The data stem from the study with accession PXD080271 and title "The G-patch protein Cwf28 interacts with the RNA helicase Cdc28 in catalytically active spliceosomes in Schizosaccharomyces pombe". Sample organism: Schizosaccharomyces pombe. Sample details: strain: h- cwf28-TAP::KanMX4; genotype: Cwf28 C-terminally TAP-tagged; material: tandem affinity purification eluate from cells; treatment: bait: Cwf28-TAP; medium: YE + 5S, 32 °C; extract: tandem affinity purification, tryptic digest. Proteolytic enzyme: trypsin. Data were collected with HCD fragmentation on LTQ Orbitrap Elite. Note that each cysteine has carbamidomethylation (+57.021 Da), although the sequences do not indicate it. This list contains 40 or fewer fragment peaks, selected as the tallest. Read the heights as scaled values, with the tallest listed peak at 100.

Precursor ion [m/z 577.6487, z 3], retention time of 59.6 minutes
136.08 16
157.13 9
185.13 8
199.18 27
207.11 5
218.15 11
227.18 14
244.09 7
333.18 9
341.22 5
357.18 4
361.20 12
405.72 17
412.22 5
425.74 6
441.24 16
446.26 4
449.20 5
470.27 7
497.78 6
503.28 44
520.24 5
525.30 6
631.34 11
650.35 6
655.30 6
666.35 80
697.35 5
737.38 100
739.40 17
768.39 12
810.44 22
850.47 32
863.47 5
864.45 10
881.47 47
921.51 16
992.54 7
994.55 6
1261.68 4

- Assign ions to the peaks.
  218.15 [y2 +AK], 333.18 [y3 +D], 446.26 [y4 +L], 503.28 [y5 +G], 666.35 [y6 +Y], 737.38 [y7 +A], 850.47 [y8 +I], 425.74 [y8 2+], 921.51 [y9 +A], 992.54 [y10 +A], 1261.68 [y13 +PTA], 631.34 [y13 2+], 227.18 [b2 +II], 341.22 [b3 +N], 470.27 [b4 +E], 739.40 [b7 +PTA], 810.44 [b8 +A], 881.47 [b9 +A], 994.55 [b10 +I], 650.35 [b6-H2O], 863.47 [b9-H2O], 864.45 [b9-NH3], 199.18 [a2], 157.13 [internal AI-CO], 185.13 [internal AI], 244.09 [internal NE], 357.18 [internal INE], 412.22 [internal PTAAA], 449.20 [internal YGLD], 525.30 [internal PTAAAI], 136.08 [imm Y]

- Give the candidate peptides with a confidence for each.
  IINEPTAAAIAYGLDAK (confidence 0.99)